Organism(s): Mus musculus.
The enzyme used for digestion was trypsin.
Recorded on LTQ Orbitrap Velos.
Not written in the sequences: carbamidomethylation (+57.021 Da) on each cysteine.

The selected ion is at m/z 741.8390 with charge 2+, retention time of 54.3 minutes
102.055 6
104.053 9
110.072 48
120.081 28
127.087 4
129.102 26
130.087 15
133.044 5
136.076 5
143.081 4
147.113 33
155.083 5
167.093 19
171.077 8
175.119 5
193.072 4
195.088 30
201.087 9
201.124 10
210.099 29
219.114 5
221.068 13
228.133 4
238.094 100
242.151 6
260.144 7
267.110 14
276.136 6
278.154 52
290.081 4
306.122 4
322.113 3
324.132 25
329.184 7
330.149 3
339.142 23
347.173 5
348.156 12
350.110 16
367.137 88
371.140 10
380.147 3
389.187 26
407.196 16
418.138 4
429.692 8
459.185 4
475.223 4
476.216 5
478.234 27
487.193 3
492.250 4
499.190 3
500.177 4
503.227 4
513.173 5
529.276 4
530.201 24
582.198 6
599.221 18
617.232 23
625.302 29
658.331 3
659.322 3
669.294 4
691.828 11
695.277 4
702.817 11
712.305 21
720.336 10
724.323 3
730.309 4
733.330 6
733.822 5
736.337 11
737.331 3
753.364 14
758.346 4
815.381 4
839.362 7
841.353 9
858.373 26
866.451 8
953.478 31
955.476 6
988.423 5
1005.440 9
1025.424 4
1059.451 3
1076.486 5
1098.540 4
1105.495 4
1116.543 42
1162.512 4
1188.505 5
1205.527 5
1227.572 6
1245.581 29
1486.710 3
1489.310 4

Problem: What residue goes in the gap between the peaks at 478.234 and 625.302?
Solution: The gap equals 147.068 and corresponds to phenylalanine (F), which has a residue mass of 147.068.

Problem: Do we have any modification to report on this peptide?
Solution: Modified: yes (carbamylation on the N-terminus).

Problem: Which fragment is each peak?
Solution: 147.113: y1 | 278.154: y2 | 407.196: y3 | 478.234: y4 | 625.302: y5 | 753.364: y6 | 866.451: y7 | 953.478: y8 | 1116.543: y9 | 1245.581: y10 | 691.828: y11 2+ | 238.094: b2 | 367.137: b3 | 530.201: b4 | 617.232: b5 | 858.373: b7 | 429.692: b7 2+ | 1005.440: b8 | 503.227: b8 2+ | 1076.486: b9 | 1205.527: b10 | 129.102: y1-H2O | 130.087: y1-NH3 | 260.144: y2-H2O | 389.187: y3-H2O | 736.337: y6-NH3 | 1098.540: y9-H2O | 1227.572: y10-H2O | 599.221: b5-H2O | 712.305: b6-H2O | 841.353: b7-NH3 | 988.423: b8-NH3 | 1059.451: b9-NH3 | 1188.505: b10-NH3 | 210.099: a2 | 339.142: a3 | 733.330: precursor-NH3 2+ | 201.087: AE internal | 201.124: SI internal | 219.114: FA internal | 242.151: IQ internal | 267.110: HE internal | 276.136: QF internal | 329.184: SIQ internal | 347.173: QFA internal | 348.156: FAE internal | 380.147: EYS internal | 476.216: QFAE internal | 492.250: YSIQ internal | 102.055: immonium E | 104.053: immonium M | 110.072: immonium H | 120.081: immonium F | 136.076: immonium Y

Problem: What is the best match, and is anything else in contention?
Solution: (+43.01)-GHEYSIQFAEMK
Probability correct: 90%

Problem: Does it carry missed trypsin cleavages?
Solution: No, none.

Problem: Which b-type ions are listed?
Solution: b2, b3, b4, b5, b7, b8, b9 and b10.